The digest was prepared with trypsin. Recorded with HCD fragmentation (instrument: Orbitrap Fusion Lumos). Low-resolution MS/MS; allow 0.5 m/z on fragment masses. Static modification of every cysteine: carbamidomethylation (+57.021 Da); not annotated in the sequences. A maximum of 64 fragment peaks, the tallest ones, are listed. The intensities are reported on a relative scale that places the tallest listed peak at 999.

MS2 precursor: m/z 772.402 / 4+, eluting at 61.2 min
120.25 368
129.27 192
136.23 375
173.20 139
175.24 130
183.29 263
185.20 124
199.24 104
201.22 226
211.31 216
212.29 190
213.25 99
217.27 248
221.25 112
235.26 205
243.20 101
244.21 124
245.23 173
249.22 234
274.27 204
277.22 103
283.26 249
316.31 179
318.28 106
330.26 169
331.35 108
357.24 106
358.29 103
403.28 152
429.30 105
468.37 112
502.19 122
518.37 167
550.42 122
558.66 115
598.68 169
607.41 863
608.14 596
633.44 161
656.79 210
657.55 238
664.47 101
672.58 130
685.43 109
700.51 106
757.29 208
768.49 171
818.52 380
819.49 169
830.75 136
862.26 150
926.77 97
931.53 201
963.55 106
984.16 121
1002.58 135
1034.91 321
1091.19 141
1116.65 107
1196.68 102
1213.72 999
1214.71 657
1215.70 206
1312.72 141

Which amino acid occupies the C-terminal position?
Arginine (R)

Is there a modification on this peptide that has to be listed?
No, nothing to report.

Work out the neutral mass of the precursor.
It comes to 3085.579 Da, via (m/z − 1.00728) × 4.

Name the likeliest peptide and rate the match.
LPFAYAKDGISYTFSIVPNALGKDDEVR
How sure: 99%
Other candidates: none in contention

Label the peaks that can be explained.
175.24 -> y1 +R, 274.27 -> y2 +V, 403.28 -> y3 +E, 518.37 -> y4 +D, 633.44 -> y5 +D, 818.52 -> y7 +GK, 931.53 -> y8 +L, 1002.58 -> y9 +A, 1116.65 -> y10 +N, 1213.72 -> y11 +P, 607.41 -> y11^2, 1312.72 -> y12 +V, 757.29 -> y14^2 +SI, 830.75 -> y15^2 +F, 1091.19 -> y20^2, 211.31 -> b2 +LP, 429.30 -> b4 +FA, 963.55 -> b9, 1196.68 -> y11-NH3, 183.29 -> a2, 330.26 -> a3, 120.25 -> Imm-F, 136.23 -> Imm-Y, 819.49 -> y7 M+1, 1214.71 -> y11 M+1

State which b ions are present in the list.
b2, b4 and b9.

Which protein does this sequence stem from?
Formate acetyltransferase 1 (pflB, P09373), residues 655 to 682.

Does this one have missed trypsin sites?
2 altogether: after K7 and K23.